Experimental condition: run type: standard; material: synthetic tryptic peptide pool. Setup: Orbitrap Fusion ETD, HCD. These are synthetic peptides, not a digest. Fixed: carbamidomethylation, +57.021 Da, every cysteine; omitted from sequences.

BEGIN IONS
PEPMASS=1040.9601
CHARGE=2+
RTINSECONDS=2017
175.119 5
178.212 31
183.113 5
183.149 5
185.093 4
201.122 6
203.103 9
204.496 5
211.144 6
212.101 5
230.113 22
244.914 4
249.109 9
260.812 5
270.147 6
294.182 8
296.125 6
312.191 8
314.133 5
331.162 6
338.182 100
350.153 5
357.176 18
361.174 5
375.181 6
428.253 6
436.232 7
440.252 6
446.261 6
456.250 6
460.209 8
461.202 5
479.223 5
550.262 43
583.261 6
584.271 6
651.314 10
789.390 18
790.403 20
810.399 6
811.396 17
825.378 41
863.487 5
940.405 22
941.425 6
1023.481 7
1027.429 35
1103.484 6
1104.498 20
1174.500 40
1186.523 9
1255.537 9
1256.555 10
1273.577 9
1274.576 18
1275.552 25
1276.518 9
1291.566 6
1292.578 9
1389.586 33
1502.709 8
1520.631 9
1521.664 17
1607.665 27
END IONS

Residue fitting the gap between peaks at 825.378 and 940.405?
With a residue mass of 115.027, aspartate (D) matches the gap of 115.027.

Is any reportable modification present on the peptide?
No.

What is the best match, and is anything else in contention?
LSSSVSMNTFSDSSTPDYR
Assignment confidence: confident, 99%

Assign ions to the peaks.
338.182: y_2 | 550.262: y_4 | 825.378: y_7 | 1174.500: y_10 | 1027.429: y_9 | 1389.586: y_12 | 1607.665: y_14 | 1275.552: y_11 | 940.405: y_8 | 357.176: b_4-H2O | 651.314: y_5 | 1256.555: b_12 | 1520.631: y_13 | 456.250: b_5-H2O | 375.181: b_4 | 270.147: b_3-H2O | 201.122: b_2 | 296.125: int(TPD-H2O) | 175.119: y_1 | 361.174: int(SSSV) | 183.113: b_2-H2O | 314.133: int(TPD)

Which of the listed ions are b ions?
b2, b4 and b12.

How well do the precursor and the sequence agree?
Calculated m/z 1040.9600 implies an error of +0.1 ppm.

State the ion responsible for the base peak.
The m/z 338.182 peak is y_2, meaning the last 2 residues (YR), charge 1+.

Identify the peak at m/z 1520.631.
m/z 1520.631 is identified as y_13, representing the last 13 residues (MNTFSDSSTPDYR), charge 1+.